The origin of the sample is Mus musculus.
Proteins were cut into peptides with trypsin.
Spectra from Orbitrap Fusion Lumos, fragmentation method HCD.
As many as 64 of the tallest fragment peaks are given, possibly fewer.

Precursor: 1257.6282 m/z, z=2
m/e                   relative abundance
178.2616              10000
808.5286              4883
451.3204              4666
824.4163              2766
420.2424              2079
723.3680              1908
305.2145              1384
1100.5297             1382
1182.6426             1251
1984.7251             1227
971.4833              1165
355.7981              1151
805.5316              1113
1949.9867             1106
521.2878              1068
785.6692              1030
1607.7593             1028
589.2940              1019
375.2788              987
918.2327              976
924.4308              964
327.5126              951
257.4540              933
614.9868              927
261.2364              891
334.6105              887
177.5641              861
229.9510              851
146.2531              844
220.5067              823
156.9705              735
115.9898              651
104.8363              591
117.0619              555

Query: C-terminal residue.
The residue is lysine (K).

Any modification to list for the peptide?
Yes, record a TMTpro tag on the N-terminus, carbamidomethylation on C8 and a TMTpro tag on K16.

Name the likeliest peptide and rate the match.
  [TMTpro]-DTMATFEC[Carbamidomethyl]ETSEPFIK[TMTpro] | 99%

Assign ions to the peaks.
305.2145  whole tag
420.2424  b1
451.3204  y1
521.2878  b2
723.3680  b4
808.5286  y4
824.4163  b5
971.4833  b6
1100.5297  b7